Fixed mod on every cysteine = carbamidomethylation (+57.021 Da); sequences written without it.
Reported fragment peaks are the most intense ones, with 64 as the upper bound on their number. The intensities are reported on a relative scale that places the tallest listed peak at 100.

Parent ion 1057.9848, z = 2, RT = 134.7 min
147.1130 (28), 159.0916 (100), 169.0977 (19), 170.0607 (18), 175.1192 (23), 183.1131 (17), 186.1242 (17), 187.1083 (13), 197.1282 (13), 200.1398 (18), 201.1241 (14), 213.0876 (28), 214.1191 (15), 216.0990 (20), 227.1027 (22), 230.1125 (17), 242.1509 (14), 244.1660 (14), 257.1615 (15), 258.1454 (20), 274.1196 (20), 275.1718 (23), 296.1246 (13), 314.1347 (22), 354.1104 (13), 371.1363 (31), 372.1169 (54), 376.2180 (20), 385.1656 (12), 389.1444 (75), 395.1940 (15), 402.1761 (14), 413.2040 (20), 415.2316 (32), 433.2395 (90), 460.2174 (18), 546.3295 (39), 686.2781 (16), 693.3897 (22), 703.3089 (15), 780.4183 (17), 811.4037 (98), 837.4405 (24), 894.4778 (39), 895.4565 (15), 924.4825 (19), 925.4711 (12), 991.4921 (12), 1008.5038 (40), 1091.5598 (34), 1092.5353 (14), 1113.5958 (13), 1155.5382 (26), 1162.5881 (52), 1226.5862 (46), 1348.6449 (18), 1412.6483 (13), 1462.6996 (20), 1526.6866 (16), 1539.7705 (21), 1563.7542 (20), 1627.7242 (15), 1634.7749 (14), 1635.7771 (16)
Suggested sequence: WSDVTNWAM(ox)NGGSFLGTQK 99%
PTMs: oxidation on M9 | Monoisotopic mass: 2113.9527 Da | Mass error: +1.1 ppm | Cleavages seen: 17 of 18 | Residues the ladder does not order: W1-S2
Fragment matches: y1 at 147.1130 | y2 at 275.1718 | y3 at 376.2180 | y4 at 433.2395 | y5 at 546.3295 | y6 at 693.3897 | y7 at 780.4183 | y8 at 837.4405 | y9 at 894.4778 | y10 at 1008.5038 | y11 at 1155.5382 | y12 at 1226.5862 | y13 at 1412.6483 | y14 at 1526.6866 | y15 at 1627.7242 | b2 at 274.1196 | b3 at 389.1444 | b6 at 703.3089 | y2-18 at 257.1615 | y2-17 at 258.1454 | y4-18 at 415.2316 | y10-17 at 991.4921 | y12-64 at 1162.5881 | y14-64 at 1462.6996 | y15-64 at 1563.7542 | b3-18 at 371.1363 | b6-17 at 686.2781 | int(VT-18) at 183.1131 | int(VT) at 201.1241 | int(TN) at 216.0990 | int(TQ) at 230.1125 | int(TNW) at 402.1761 | immonium W at 159.0916

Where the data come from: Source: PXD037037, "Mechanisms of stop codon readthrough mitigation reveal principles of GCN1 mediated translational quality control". The study's record names Caenorhabditis elegans and Homo sapiens. enzyme=trypsin. Mass spectrometer: Q Exactive HF. Fragmentation method: HCD.